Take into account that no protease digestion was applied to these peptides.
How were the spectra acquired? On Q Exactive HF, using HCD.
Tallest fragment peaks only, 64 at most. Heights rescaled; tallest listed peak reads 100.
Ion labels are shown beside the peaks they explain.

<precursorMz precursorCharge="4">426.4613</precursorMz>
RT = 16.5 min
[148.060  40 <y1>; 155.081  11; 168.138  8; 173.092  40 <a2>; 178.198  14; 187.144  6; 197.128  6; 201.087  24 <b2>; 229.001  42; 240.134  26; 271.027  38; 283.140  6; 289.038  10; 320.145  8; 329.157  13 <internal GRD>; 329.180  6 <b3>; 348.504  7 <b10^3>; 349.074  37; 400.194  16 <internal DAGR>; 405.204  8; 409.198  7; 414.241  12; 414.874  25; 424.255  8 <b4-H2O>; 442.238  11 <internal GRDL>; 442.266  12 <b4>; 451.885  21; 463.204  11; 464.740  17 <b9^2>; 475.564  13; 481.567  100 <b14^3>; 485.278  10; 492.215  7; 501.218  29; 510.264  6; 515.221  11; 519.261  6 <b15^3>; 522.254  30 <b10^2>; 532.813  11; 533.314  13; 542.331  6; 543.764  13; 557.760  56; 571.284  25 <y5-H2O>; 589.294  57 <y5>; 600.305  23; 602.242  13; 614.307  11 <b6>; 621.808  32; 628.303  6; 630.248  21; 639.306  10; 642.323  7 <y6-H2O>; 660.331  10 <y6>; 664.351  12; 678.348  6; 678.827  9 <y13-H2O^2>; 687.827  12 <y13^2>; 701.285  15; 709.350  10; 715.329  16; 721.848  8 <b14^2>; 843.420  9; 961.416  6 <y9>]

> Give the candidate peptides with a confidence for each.
AEKLGDKADDAGRDLE
Reliability: secure

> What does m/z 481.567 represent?
It is b14^3 at m/z 481.567: the first 14 residues (AEKLGDKADDAGRD), charge 3+.

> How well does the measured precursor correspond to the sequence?
By calculation the m/z is 426.4615, which means an error of -0.5 ppm.